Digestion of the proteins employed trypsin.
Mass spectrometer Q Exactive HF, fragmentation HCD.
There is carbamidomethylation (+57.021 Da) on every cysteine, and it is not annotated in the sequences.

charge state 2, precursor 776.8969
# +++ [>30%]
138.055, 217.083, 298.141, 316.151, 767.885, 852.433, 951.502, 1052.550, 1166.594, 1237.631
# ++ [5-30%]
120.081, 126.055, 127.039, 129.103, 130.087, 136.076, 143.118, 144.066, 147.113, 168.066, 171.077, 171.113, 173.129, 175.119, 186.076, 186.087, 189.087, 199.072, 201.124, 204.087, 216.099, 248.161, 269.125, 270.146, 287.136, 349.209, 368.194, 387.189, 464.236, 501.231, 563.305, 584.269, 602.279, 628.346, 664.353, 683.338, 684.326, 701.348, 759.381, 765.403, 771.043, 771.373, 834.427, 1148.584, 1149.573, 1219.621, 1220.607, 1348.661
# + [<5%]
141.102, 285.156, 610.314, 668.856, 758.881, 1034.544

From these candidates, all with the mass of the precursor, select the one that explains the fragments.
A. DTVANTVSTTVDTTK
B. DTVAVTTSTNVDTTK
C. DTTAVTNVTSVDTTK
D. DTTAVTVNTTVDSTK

A: DTVANTVSTTVDTTK. Compare the matched b and y ions: 19 for A, 11 for B, 7 for C and 4 for D.

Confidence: very strong
Fragment ions: {"129.103": "y1-18", "130.087": "y1-17", "143.118": "int(VA-28)", "147.113": "y1", "171.113": "int(VA)", "173.129": "int(TV-28)", "186.087": "int(AN)", "189.087": "a2", "199.072": "b2-18", "201.124": "int(TV)", "216.099": "int(NT)", "217.083": "b2", "248.161": "y2", "269.125": "int(ANT-18)", "285.156": "int(VAN)", "287.136": "int(ANT)", "298.141": "b3-18", "316.151": "b3", "349.209": "y3", "387.189": "b4", "464.236": "y4", "501.231": "b5", "563.305": "y5", "584.269": "b6-18", "602.279": "b6", "610.314": "y12-18(2+)", "664.353": "y6", "668.856": "y13(2+)", "683.338": "b7-18", "684.326": "b7-17", "701.348": "b7", "765.403": "y7", "767.885": "parent-18(2+)", "834.427": "y8-18", "852.433": "y8", "951.502": "y9", "1034.544": "y10-18", "1052.550": "y10", "1148.584": "y11-18", "1149.573": "y11-17", "1166.594": "y11", "1219.621": "y12-18", "1220.607": "y12-17", "1237.631": "y12"}